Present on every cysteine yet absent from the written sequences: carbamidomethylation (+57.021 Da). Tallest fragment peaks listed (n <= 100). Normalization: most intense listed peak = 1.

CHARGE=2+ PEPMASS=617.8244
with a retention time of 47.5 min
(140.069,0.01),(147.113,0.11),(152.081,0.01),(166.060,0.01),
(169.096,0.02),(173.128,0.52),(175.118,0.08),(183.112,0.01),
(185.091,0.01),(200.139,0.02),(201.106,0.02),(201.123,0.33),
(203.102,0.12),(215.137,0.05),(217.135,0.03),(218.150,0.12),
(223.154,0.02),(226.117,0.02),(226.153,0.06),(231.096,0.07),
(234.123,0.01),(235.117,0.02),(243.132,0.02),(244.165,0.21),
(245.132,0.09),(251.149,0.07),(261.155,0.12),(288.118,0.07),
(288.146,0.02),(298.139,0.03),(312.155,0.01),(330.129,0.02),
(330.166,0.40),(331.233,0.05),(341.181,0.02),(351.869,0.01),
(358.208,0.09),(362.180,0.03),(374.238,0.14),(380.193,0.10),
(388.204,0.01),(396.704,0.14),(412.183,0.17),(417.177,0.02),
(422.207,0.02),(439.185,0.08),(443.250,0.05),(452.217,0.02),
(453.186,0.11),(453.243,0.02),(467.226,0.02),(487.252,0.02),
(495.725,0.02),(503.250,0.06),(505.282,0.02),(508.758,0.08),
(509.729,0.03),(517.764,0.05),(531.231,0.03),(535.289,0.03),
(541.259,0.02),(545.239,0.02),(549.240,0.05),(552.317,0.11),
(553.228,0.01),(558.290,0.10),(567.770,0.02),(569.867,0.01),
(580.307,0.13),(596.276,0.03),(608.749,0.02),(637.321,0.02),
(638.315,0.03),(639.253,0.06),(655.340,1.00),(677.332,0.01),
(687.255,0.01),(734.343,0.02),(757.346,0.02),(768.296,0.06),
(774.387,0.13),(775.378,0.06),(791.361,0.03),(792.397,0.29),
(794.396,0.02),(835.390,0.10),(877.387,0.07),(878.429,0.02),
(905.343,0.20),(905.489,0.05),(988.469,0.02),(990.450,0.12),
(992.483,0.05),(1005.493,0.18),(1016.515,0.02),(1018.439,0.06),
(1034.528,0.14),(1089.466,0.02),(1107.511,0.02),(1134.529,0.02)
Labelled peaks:
147.11  y1+ +K
244.17  y2+ +P
358.21  y3+ +N
487.25  y4+ +E
558.29  y5+ +A
655.34  y6+ +P
792.40  y7+ +H
396.70  y7++
905.49  y8+ +I
453.24  y8++
1034.53  y9+ +E
517.76  y9++
201.12  b2+ +SI
330.17  b3+ +E
443.25  b4+ +I
580.31  b5+ +H
226.15  y2-H2O+
341.18  y3-NH3+
541.26  y5-NH3+
638.32  y6-NH3+
774.39  y7-H2O+
775.38  y7-NH3+
1016.52  y9-H2O+
508.76  y9-H2O++
183.11  b2-H2O+
312.16  b3-H2O+
173.13  a2+
552.32  a5+
169.10  int PA
215.14  int IE-CO
223.15  int IH-CO
235.12  int HP
243.13  int IE
251.15  int IH
298.14  int PAE
362.18  int EIH-H2O
380.19  int EIH
412.18  int PAEN
Sequence: SIEIHPAENPK, confident
Modifications: none; Share of listed intensity explained: 63%; Protein match: L-glutamate gamma-semialdehyde dehydrogenase (B9G79_12515, A0A1Z3NA48); Position in protein: 804-814; Taxon: Bdellovibrio bacteriovorus; Neutral mass: 1233.634 Da

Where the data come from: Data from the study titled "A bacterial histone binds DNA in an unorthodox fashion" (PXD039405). Proteolytic enzyme: trypsin. Peptides were fragmented with HCD.